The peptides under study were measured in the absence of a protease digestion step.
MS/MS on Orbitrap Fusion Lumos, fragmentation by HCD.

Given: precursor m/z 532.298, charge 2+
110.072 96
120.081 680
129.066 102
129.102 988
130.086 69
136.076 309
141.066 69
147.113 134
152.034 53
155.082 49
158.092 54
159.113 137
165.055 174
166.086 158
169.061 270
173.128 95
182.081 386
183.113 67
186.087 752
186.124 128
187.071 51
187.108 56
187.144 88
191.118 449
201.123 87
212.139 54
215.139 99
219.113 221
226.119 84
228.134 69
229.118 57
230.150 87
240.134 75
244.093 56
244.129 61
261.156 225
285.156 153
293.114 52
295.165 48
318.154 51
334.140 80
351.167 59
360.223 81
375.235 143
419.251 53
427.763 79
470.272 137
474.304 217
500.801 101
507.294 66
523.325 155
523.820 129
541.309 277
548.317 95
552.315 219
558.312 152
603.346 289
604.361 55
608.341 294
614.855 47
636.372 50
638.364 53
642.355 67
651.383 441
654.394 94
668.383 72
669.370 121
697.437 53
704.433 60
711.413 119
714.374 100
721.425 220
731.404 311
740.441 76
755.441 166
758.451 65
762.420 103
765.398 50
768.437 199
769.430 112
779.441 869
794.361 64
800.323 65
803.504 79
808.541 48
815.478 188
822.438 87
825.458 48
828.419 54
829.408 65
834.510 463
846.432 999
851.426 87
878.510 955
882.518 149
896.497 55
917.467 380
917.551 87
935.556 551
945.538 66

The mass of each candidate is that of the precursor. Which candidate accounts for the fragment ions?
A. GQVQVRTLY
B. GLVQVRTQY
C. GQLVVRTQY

Answer: A (GQVQVRTLY).

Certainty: 99%
What each peak is: 136.076 (Imm-Y), 158.092 (a2), 169.061 (b2-17), 182.081 (y1), 186.087 (b2), 285.156 (b3), 295.165 (y2), 552.315 (y4), 651.383 (y5), 668.383 (b6), 762.420 (y6-17), 769.430 (b7), 779.441 (y6), 878.510 (y7), 882.518 (b8)
Probably co-isolated: FADQEVRSL [z=2] - 219.113 (b2), 334.140 (b3), 375.235 (y3), 474.304 (y4), 603.346 (y5), 731.404 (y6), 846.432 (y7), 917.467 (y8)